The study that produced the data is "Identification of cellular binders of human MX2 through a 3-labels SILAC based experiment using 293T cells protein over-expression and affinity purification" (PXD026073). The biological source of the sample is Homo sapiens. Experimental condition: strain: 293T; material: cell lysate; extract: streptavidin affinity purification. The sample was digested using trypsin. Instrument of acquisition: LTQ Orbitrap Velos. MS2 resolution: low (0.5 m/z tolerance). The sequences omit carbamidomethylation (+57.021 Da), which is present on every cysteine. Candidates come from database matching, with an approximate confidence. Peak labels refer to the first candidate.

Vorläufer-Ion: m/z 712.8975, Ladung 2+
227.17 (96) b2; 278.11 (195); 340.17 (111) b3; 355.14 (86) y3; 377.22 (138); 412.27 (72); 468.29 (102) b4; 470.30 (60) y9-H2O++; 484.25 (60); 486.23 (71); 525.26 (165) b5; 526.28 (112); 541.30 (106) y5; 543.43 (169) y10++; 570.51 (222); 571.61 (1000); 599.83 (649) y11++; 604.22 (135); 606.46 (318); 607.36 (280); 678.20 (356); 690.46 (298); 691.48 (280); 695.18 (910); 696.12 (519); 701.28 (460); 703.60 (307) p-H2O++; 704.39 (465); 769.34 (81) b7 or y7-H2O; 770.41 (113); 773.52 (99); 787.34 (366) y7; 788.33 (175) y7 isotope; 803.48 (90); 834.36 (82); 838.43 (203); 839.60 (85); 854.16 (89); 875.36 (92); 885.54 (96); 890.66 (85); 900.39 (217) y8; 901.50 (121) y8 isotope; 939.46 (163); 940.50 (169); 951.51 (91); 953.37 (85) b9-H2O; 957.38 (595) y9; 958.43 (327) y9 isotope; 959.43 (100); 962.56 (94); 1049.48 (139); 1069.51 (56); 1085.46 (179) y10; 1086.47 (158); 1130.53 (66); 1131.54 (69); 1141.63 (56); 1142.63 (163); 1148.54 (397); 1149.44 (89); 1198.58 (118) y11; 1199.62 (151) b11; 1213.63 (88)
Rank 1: LLLQGLMDSVEAK[Label:13C(6)15N(2)] (0.99)
Elemental formula: C56[13C]6H109N13[15N]2O20S | Monoisotopic mass: 1423.7836 Da | Intensity explained: 33% | Cleavages seen: 8 of 12 | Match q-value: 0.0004 | Source protein: Proteasome adapter and scaffold protein ECM29 (ECPAS, Q5VYK3) | Location: 880-892 | Stretches of unproven order: M7-D8, S9-V10, A12-K13